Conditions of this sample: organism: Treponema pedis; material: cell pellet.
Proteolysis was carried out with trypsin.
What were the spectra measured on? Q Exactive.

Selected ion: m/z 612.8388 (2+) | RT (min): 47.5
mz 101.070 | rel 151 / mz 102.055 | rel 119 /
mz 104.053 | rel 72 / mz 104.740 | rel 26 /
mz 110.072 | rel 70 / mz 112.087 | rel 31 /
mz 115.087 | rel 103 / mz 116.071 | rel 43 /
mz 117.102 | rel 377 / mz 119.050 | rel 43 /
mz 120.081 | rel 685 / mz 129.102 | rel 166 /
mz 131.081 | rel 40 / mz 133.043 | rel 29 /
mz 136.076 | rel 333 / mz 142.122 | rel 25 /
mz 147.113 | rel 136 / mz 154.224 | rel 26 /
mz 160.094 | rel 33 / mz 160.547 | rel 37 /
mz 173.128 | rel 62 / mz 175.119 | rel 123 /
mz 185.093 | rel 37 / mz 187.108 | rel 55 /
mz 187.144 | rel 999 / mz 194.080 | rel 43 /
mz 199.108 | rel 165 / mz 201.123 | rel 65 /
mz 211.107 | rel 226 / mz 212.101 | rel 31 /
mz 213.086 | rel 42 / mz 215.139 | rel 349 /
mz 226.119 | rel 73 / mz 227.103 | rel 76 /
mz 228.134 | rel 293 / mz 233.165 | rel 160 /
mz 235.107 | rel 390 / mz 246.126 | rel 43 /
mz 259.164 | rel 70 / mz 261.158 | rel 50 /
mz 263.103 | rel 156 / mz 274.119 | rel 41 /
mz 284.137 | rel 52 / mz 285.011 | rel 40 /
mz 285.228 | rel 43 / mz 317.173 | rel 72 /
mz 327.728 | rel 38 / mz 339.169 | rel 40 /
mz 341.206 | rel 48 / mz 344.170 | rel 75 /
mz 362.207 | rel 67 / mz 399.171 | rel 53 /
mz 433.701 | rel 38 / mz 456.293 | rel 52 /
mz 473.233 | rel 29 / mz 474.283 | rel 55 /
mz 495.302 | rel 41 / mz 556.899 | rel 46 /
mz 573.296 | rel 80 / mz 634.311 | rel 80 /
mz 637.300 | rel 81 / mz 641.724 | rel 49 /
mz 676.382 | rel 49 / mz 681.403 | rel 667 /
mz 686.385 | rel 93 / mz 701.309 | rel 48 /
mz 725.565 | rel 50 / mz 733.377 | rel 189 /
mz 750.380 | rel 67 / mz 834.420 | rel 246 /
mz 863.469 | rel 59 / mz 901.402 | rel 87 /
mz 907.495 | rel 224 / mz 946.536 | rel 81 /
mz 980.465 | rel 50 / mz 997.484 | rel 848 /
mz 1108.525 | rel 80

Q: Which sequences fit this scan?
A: TLFLLNM[Oxidation]QTK
P(correct): 0.98

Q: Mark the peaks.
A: y(1) 147.113, y(5) 637.300, y(6) 750.380, y(7) 863.469, b(2) 215.139, b(3) 362.207, y(1)-H2O 129.102, y(5)-CH4SO 573.296, y(6)-CH4SO 686.385, y(8)-CH4SO 946.536, a(2) 187.144, Q immonium 101.070, M immonium 104.053, F immonium 120.081

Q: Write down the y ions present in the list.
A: y1, y5, y6 and y7.

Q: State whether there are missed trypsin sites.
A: No site was missed.

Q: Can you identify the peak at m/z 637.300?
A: Assignment for m/z 637.300: y(5), i.e. the last 5 residues (NMQTK), charge 1+.